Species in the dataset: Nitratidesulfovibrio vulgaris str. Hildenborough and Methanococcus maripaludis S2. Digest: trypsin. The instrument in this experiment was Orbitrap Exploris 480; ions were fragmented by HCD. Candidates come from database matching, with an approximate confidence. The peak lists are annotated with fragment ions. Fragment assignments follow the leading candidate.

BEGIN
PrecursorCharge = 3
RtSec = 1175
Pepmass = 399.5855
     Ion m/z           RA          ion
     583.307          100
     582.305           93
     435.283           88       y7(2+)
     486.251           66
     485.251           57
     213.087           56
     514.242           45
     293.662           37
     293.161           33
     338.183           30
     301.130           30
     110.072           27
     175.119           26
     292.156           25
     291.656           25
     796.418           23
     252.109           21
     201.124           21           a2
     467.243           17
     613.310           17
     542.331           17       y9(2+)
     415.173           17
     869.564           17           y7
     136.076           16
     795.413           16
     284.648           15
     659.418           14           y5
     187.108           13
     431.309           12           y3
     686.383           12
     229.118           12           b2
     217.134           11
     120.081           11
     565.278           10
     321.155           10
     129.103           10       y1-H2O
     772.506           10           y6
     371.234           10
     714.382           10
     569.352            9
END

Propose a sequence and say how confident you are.
IDVPLIDKRK
How sure: 99%
Further peaks fit a co-eluting peptide: VYHNVPFYR [z=3] - 175.119 is y1 | 338.183 is y2 | 485.251 is y3 | 514.242 is b4 | 582.305 is y4 | 613.310 is b5 | 795.413 is y6